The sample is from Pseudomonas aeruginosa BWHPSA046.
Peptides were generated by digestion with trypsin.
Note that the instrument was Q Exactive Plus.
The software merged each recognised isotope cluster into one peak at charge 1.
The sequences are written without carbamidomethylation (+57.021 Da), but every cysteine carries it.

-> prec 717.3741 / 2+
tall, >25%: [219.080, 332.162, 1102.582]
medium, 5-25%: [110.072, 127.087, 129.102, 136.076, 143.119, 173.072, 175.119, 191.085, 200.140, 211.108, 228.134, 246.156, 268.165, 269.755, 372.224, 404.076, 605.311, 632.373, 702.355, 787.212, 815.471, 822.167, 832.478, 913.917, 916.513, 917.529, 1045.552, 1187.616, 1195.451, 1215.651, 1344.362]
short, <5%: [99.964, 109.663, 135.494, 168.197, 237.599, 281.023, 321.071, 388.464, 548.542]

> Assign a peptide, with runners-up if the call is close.
M(+15.99)AIGETVTNLAAAR (99%)

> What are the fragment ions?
{"y1": 175.119, "a2": 191.085, "int(NL-CO)": 200.140, "b2": 219.080, "int(NL)": 228.134, "y2": 246.156, "b3-CH4SO": 268.165, "b3": 332.162, "y8": 815.471, "y9": 916.513, "y10": 1045.552, "y11": 1102.582, "y12": 1215.651}

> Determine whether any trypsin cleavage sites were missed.
None.

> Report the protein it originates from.
Phosphoribosylformylglycinamidine synthase (purL, Q9HXN2), residues 712 to 725.